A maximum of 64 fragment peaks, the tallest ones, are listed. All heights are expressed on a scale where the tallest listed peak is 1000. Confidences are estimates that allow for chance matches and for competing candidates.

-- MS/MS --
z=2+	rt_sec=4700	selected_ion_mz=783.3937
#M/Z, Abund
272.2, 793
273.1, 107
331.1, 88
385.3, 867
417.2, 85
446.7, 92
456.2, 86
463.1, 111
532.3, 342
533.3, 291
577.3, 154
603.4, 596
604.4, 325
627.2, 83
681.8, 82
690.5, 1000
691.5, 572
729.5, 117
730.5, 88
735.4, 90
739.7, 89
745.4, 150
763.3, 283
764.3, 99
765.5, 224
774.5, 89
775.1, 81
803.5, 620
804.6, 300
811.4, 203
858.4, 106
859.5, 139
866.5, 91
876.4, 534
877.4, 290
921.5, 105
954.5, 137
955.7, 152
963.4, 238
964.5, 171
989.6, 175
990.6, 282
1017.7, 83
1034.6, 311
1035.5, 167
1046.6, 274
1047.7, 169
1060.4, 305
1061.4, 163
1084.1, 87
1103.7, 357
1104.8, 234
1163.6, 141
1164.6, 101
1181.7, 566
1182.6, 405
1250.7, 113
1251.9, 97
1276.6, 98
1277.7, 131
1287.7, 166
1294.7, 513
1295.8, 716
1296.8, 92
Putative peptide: GEEFGGWLSAFLPR
Conf.: very strong
Theoretical neutral mass: 1564.7674 Da
Backbone bonds with an ion: 10 of 13
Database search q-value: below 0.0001
Order taken from the database: G1-E3, P13-R14
Explained peaks: 272.2 y2 | 385.3 y3 | 532.3 y4 | 603.4 y5 | 690.5 y6 | 803.5 y7 | 989.6 y8 | 1046.6 y9 | 1103.7 y10 | 1250.7 y11 | 577.3 b6 | 763.3 b7 | 876.4 b8 | 963.4 b9 | 1034.6 b10 | 1181.7 b11 | 1294.7 b12 | 745.4 b7-18 | 858.4 b8-18 | 1163.6 b11-18 | 1276.6 b12-18 | 735.4 a7 | 774.5 precursor-18^2+ | 691.5 y6 iso1 | 764.3 b7 iso1 | 804.6 y7 iso1 | 877.4 b8 iso1 | 964.5 b9 iso1 | 1035.5 b10 iso1 | 1047.7 y9 iso1 | 1104.8 y10 iso1 | 1164.6 b11-18 iso1 | 1182.6 b11 iso1

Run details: The sample derives from Cutibacterium granulosum DSM 20700. The digestion used trypsin. Spectra were recorded on Orbitrap Fusion Lumos using CID fragmentation. Expect fragment mass errors of up to 0.5 m/z.